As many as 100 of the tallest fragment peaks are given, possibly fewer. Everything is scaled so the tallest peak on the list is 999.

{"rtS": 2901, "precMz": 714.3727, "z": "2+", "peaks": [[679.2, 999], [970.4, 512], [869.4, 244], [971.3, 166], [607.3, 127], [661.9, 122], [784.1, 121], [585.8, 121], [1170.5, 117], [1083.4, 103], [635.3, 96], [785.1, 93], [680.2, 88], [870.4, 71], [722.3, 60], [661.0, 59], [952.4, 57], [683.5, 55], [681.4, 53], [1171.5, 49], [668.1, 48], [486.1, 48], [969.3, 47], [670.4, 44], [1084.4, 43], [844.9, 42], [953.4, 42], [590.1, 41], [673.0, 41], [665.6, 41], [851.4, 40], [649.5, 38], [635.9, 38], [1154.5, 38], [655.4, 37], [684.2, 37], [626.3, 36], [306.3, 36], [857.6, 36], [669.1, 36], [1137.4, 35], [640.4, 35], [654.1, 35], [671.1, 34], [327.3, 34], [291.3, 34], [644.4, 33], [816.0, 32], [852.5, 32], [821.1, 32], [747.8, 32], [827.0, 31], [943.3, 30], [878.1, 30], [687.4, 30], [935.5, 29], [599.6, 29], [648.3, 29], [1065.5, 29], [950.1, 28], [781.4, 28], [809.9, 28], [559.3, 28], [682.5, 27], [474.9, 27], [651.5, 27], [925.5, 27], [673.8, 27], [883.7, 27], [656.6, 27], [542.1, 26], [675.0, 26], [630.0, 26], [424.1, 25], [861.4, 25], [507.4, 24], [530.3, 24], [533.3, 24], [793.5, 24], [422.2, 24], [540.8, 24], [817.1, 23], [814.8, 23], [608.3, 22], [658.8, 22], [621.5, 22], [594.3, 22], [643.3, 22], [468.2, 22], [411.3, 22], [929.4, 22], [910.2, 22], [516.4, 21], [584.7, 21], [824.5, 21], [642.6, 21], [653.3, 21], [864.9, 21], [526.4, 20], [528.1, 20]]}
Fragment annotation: 679.2 is y_12 2+; 970.4 is y_8; 869.4 is y_7; 971.3 is y_8 isotope; 607.3 is y_5; 585.8 is y_10 2+; 1170.5 is y_10; 1083.4 is y_9; 635.3 is y_11 2+; 870.4 is y_7 isotope; 722.3 is y_6; 952.4 is y_8-H2O; 1171.5 is y_10 isotope; 1084.4 is y_9 isotope; 851.4 is y_7-H2O; 1137.4 is b_11; 1065.5 is y_9-H2O; 608.3 is y_5 isotope
Top candidate: ASVSITFDNSDK[Label:13C(6)15N(2)]K[Label:13C(6)15N(2)] (prob. 99%)
Modifications: a heavy SILAC label on K12 and a heavy SILAC label on K13
Chemical formula: C48[13C]12H98N12[15N]4O23
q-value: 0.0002
Organism: Homo sapiens
Measured neutral mass: 1426.731 Da

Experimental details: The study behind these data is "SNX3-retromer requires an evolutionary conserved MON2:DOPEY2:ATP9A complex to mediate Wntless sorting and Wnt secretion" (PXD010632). Species: Homo sapiens. SILAC-labelled (light/medium/heavy) RPE-1 cells lysed in NP40 buffer; GFP nanotrap immunoisolation; pooled beads eluted in LDS buffer; SDS-PAGE separation; LC-MS/MS on LTQ Orbitrap Velos. Sample conditions: strain: RPE-1; material: cell lysate; extract: GFP nanotrap immunoprecipitation; silac channels: GFP (light), GFP-SNX3 (medium), GFP-SNX12 (heavy). For digestion, trypsin was used. Fragmentation: CID; instrument: LTQ Orbitrap Velos. Fragments were measured at unit resolution, so match them within 0.5 m/z.